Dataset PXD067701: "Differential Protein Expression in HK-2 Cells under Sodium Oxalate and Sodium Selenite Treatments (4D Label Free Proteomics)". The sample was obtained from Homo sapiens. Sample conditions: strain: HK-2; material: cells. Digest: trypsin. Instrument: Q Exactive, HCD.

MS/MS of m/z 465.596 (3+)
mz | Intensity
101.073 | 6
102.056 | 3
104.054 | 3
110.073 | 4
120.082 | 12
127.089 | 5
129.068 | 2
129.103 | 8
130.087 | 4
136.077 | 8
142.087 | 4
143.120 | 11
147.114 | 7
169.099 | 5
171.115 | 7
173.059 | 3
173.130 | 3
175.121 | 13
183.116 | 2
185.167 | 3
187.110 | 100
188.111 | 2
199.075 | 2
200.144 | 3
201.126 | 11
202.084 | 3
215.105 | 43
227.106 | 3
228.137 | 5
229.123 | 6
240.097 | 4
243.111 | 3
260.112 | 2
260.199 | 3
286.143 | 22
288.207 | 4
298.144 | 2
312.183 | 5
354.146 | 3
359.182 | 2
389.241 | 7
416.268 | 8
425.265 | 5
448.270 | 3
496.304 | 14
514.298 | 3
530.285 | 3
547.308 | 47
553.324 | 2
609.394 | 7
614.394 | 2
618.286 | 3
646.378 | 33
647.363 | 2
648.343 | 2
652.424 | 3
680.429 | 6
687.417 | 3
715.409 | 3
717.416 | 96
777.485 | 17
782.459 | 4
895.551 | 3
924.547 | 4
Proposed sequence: VEQNFPAIAIHR
Chance of being right: 0.99
Could also be: nothing close
Elemental formula: C63H99N19O17; Monoisotopic mass: 1393.7466 Da; Share of listed intensity explained: 20%; Bonds covered: 10 of 11; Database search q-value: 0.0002; Cleavage: one end was not made by the enzyme; Residues whose order the peaks leave open: Q3-N4
Matched peaks:
101.07 → imm. Q
102.06 → imm. E
110.07 → imm. H
120.08 → imm. F
175.12 → y1
201.13 → a2
229.12 → b2
312.18 → y2
389.24 → y7^2+
425.27 → y3
496.30 → y4
609.39 → y5
618.29 → b5
648.34 → y11^2+
680.43 → y6
777.49 → y7
924.55 → y8